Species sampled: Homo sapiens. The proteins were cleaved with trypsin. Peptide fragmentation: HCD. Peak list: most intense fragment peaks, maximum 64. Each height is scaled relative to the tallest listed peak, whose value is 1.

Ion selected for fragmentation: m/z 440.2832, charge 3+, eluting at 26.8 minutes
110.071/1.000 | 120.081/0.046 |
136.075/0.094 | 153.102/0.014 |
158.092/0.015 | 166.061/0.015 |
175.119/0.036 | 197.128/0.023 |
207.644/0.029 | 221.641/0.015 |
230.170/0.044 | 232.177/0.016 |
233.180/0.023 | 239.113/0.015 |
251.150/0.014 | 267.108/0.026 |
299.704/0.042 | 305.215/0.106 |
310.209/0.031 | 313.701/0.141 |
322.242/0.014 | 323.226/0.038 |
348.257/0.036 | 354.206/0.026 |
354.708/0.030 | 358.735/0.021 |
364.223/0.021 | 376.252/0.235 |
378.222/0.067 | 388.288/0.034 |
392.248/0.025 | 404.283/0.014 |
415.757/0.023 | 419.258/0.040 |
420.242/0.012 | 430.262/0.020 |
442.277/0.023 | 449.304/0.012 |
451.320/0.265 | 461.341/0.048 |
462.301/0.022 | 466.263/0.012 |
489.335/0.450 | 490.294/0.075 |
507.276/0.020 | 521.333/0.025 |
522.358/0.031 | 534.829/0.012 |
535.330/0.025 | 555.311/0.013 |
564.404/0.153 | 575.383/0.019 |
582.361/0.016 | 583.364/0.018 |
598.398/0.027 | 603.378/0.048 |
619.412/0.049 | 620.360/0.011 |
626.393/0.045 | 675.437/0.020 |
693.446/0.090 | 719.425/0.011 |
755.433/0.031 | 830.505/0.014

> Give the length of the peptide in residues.
Residue count: 8.

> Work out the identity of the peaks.
ion	m/z
intact tag	305.22
y3++	310.21
y4++	358.74
b2	419.26
y1	451.32
a3	462.30
b3	490.29
y2	522.36
a4	575.38
b4	603.38
y3	619.41

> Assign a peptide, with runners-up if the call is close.
(+304.21)-GGALPPAK(+304.21)
How sure: secure, 98%

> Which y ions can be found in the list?
y1, y2, y3 and y4.

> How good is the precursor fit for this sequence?
The calculated value is m/z 440.2828, and the resulting error is +0.9 ppm.

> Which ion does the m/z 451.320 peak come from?
The m/z 451.320 peak is y1, meaning the last residue (K), charge 1+.

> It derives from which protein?
Treacle protein (TCOF1, Q13428), residues 254 to 261.